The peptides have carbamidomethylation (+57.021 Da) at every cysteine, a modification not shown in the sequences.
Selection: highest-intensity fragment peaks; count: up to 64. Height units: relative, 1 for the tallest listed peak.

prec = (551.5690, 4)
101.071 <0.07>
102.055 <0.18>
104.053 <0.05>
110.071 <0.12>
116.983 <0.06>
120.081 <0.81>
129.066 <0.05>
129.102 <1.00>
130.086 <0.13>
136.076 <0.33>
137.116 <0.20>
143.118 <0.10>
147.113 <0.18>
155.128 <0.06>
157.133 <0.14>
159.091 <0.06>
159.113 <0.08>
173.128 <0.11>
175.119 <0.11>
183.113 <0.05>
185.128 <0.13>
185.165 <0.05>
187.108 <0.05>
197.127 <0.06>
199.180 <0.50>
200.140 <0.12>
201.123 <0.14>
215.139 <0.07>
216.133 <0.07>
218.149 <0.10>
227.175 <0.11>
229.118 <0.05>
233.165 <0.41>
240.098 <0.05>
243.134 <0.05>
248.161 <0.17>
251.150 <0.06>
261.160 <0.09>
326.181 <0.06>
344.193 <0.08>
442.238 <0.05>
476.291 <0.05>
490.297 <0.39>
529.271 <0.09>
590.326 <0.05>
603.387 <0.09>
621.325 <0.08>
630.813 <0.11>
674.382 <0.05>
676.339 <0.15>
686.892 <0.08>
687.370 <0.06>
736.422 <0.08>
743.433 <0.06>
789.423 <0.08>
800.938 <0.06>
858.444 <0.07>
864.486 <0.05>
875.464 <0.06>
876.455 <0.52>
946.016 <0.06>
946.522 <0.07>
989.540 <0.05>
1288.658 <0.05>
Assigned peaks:
129.102 → y1-H2O
490.297 → y5
136.076 → imm(Y)
102.055 → imm(E)
147.113 → y1
201.123 → y2-NH3
157.133 → a2
130.086 → y1-NH3
185.128 → b2
200.140 → y2-H2O
218.149 → y2
603.387 → y6
686.892 → y12++
736.422 → b12++
344.193 → int(GSKA)
946.522 → y16++ 13C
101.071 → imm(Q)
800.938 → b13++
743.433 → y13++
946.016 → y16++
864.486 → y15++
590.326 → b5
476.291 → b4
Putative peptide: LAKYNQLLRIEEELGSKAK
Confidence in the match: 0.99
Next best: none
Precursor error: +4.4 ppm
Matched intensity: 41%
Backbone bonds with an ion: 11 of 18
Source protein: Alpha-enolase (ENO1, P06733)
Residues: 404-422
Precursor neutral mass: 2202.247 Da
Order taken from the database: L1-A2, L8-E12, G15-K17

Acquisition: The sample under study is from Homo sapiens. The sample: material: breast tumour tissue (FFPE) spiked with super-SILAC mix. Cleavage enzyme: trypsin. Precursors were fragmented using HCD.